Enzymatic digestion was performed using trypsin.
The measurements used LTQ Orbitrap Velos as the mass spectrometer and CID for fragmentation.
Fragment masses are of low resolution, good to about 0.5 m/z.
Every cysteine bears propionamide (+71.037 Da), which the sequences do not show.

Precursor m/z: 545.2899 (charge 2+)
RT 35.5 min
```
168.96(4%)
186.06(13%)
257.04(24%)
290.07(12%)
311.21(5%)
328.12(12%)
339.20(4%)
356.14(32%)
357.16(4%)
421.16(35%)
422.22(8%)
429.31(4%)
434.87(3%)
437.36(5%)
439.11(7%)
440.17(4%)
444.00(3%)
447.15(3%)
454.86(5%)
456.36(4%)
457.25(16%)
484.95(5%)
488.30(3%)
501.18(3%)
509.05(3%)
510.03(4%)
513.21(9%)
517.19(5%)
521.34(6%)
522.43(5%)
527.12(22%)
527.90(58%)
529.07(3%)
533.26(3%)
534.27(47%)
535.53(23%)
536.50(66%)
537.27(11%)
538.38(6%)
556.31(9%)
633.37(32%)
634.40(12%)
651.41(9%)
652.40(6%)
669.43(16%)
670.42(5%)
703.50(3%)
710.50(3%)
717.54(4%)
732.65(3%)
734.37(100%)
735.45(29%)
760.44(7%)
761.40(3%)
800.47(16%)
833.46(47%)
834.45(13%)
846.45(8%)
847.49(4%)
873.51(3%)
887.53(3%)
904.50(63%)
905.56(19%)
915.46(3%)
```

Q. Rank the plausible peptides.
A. {"GQAVTVLMDR": 0.99}

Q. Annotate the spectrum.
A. 290.07 (y2), 421.16 (y3), 534.27 (y4), 633.37 (y5), 734.37 (y6), 833.46 (y7), 904.50 (y8), 186.06 (b2), 257.04 (b3), 356.14 (b4), 457.25 (b5), 556.31 (b6), 669.43 (b7), 800.47 (b8), 915.46 (b9), 168.96 (b2-NH3), 339.20 (b4-NH3), 651.41 (b7-H2O), 328.12 (a4), 536.50 (parent-H2O^2+), 357.16 (b4 M+1), 422.22 (y3 M+1), 634.40 (y5 M+1), 670.42 (b7 M+1), 735.45 (y6 M+1), 834.45 (y7 M+1), 905.56 (y8 M+1)

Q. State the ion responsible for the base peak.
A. The ion y6 gives the peak at m/z 734.37; it corresponds to the last 6 residues (TVLMDR), charge 1+.

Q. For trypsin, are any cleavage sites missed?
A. There are none.

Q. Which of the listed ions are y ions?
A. y2, y3, y4, y5, y6, y7 and y8.

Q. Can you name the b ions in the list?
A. b2, b3, b4, b5, b6, b7, b8 and b9.